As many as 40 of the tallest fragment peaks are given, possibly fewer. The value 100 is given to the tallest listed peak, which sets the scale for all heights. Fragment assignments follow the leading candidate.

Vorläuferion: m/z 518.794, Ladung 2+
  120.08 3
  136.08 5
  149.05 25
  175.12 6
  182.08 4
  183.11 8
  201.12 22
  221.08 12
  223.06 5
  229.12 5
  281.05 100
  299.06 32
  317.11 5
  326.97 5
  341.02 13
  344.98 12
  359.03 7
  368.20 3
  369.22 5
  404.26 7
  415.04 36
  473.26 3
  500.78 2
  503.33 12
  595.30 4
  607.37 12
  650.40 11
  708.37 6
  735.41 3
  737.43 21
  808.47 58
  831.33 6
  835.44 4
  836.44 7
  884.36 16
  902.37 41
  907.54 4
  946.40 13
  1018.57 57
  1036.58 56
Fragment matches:
| m/z | ion |
|---|---|
| 175.12 | y1 |
| 404.26 | y3 |
| 503.33 | y4 |
| 650.40 | y5 |
| 737.43 | y6 |
| 369.22 | y6++ |
| 808.47 | y7 |
| 907.54 | y8 |
| 229.12 | b2 |
| 201.12 | a2 |
| 1036.58 | p |
| 120.08 | F immonium |
Match: EVASFVTKR (0.99)
Modifications: none | Formula: C46H77N13O14 | Matched intensity: 32% | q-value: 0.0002 | Protein: Thiamine-triphosphatase (THTPA, Q9BU02) | Position in protein: 117-125 | Taxon: Homo sapiens | Observed mass: 1035.573 Da | Order not fixed by the main ion series: T7-K8

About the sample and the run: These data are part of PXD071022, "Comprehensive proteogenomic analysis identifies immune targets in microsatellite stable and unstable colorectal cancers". Sample: Homo sapiens. Recorded for this sample: material: primary tumor tissue (colon); clinical group: colorectal adenocarcinoma; extract: HLA class I peptides (W6/32 immunoprecipitation). These peptides were analyzed without prior protease digestion. Tandem mass spectra were obtained on Orbitrap Ascend.